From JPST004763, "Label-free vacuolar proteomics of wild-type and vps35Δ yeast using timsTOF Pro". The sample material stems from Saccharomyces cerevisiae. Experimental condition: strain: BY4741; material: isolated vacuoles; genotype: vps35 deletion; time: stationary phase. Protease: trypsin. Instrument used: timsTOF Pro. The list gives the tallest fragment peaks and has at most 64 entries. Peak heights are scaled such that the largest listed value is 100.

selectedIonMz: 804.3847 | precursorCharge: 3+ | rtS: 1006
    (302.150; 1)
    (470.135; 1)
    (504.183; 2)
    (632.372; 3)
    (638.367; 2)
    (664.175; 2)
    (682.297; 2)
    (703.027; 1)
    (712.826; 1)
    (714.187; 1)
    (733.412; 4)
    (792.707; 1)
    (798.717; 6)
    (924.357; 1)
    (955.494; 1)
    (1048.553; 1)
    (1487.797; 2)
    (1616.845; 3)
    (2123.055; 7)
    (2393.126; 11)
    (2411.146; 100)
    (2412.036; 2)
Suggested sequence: C(+57.02)QSQGAYEPDKVDSLTTVISGR (prob. 90%)
Modified residues: carbamidomethylation on C1
Backbone bonds with an ion: 8 of 21
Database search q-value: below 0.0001
Taxon: Saccharomyces cerevisiae
Residues the ladder does not order: C1-Q2, S3-Q4, G5-Y7, P9-D10, K11-V12, D13-L15, T17-R22
Assignments: 632.372 y(6) | 733.412 y(7) +T | 1048.553 y(10) +DSL | 638.367 y(12)(2+) +KV | 1487.797 y(14) +PD | 1616.845 y(15) +E | 2123.055 y(20) | 504.183 b(4) | 924.357 b(8) | 682.297 b(12)(2+) | 302.150 y(3)-17 | 798.717 parent-17(3+) | 2411.146 parent